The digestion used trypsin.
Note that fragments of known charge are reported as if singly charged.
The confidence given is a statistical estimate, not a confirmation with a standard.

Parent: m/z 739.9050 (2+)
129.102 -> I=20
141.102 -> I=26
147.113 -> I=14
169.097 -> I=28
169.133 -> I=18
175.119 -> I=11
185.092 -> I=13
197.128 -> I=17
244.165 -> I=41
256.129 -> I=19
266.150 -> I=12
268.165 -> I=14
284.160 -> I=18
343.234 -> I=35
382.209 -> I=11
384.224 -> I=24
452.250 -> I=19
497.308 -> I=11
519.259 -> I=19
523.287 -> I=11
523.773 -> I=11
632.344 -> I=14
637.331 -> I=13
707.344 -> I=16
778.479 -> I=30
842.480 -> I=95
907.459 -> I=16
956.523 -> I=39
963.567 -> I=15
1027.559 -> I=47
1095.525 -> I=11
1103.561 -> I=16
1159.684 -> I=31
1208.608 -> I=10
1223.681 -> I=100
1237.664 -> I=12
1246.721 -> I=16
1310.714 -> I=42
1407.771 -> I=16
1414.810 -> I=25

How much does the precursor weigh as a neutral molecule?
By the relation M = (m/z − 1.00728) × 2, M is 1477.795 Da.

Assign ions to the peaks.
147.113,y1
244.165,y2
519.259,y5
632.344,y6
842.480,y8
956.523,y9
1027.559,y10
1223.681,y12
1310.714,y13
1407.771,y14
169.097,b2
256.129,b3
452.250,b5
523.287,b6
637.331,b7
129.102,y1-H2O
778.479,y8-CH4SO
963.567,y10-CH4SO
1159.684,y12-CH4SO
1246.721,y13-CH4SO
141.102,a2
169.133,int. PV-CO
185.092,int. PS
197.128,int. PV
266.150,int. SPV-H2O
268.165,int. PVA
284.160,int. SPV
382.209,int. PVAN

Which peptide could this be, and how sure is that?
APSPVANPIIGAM(+15.99)PK
Confidence: confident